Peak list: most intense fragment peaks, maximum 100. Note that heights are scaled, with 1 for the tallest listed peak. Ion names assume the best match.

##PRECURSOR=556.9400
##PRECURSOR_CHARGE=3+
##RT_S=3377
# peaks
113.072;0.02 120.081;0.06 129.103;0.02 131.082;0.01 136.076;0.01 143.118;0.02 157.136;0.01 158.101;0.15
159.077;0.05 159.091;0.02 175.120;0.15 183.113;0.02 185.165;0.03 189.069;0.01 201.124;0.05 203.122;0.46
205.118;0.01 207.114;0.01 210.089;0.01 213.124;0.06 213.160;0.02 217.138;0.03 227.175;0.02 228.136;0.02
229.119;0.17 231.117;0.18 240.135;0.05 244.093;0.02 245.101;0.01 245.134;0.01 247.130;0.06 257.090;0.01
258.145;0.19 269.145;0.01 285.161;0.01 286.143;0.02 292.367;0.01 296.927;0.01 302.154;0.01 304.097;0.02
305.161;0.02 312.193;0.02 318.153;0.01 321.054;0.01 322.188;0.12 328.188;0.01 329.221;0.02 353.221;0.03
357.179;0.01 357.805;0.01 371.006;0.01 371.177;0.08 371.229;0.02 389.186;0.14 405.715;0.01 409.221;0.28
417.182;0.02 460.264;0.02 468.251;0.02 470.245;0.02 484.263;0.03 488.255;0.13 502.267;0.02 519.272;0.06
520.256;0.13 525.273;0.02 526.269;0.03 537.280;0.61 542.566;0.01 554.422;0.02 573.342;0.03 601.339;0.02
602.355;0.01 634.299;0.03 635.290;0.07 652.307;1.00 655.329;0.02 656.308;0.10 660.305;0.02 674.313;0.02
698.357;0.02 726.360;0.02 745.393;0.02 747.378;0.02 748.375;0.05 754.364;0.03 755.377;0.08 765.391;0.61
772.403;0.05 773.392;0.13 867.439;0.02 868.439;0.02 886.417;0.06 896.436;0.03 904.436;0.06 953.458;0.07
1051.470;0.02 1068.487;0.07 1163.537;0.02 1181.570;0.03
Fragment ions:
652.31	y5
537.28	y4
765.39	y6
203.12	a2
409.22	y3
258.15	internal-VSA
231.12	b2
229.12	internal-LN(+0.98)
175.12	y1
389.19	b4
520.26	y4-NH3
773.39	b8
488.26	b5
322.19	y2
371.18	b4-H2O
755.38	b8-H2O
953.46	y8
1068.49	y9
519.27	y4-H2O
886.42	b9-H2O
120.08	imm F
904.44	b9
240.14	internal-VSA-H2O
201.12	internal-LN(+0.98)-CO
159.08	internal-SA
634.30	y5-H2O
1181.57	y10
573.34	a6
896.44	y7
185.17	internal-VL-CO
217.14	internal-ML-CO
470.25	b5-H2O
747.38	y6-H2O
601.34	b6
304.10	internal-N(+0.98)GM
745.39	a8
305.16	y2-NH3
371.23	internal-SAVL
244.09	internal-DQ
286.14	internal-LN(+0.98)G
417.18	internal-LN(+0.98)GM
698.36	b7-H2O
213.16	internal-VL
302.15	internal-GML
357.18	internal-LDQ
318.15	b3
131.08	internal-SA-CO
245.13	internal-ML
189.07	internal-GM
328.19	internal-VLN(+0.98)
269.15	y4^2
Candidate: MVSAVLN(+0.98)GMLDQSFR (confidence 99%)
Theoretical neutral mass: 1667.8011 Da
Share of listed intensity explained: 82%
From protein: DNA-dependent protein kinase catalytic subunit (PRKDC, P78527)
Neutral mass: 1667.798 Da

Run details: Taxonomy: Homo sapiens. Proteolysis: trypsin. Fragmentation = HCD.